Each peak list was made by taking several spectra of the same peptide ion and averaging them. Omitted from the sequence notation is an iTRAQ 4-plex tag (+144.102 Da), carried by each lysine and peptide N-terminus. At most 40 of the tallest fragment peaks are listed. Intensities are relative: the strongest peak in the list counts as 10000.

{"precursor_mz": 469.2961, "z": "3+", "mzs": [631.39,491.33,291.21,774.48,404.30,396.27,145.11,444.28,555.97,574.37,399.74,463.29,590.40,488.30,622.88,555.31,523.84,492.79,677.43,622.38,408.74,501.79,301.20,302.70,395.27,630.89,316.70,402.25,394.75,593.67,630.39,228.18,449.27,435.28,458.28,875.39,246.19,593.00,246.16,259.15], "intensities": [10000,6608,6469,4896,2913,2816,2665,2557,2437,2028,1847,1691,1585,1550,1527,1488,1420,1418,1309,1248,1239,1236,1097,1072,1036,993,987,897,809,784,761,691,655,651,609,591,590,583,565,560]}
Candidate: NTKPSVSIK
Match confidence: firm, 99%
PTMs: only the fixed ones
Monoisotopic mass: 1404.8666 Da
Share of listed intensity explained: 54%
Bonds covered: 8 of 8
Peak assignments:
| m/z | ion |
|---|---|
| 145.11 | intact tag |
| 259.15 | b1 |
| 291.21 | y1 |
| 316.70 | b3++ |
| 399.74 | b5-H2O++ |
| 404.30 | y2 |
| 408.74 | b5++ |
| 449.27 | b6-H2O++ |
| 458.28 | b6++ |
| 463.29 | precursor-H2O+++ |
| 491.33 | y3 |
| 492.79 | b7-H2O++ |
| 501.79 | b7++ |
| 523.84 | y7++ |
| 574.37 | y8++ |
| 590.40 | y4 |
| 677.43 | y5 |
| 774.48 | y6 |

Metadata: Species sampled: Plasmodium falciparum. The spectra were recorded with HCD fragmentation.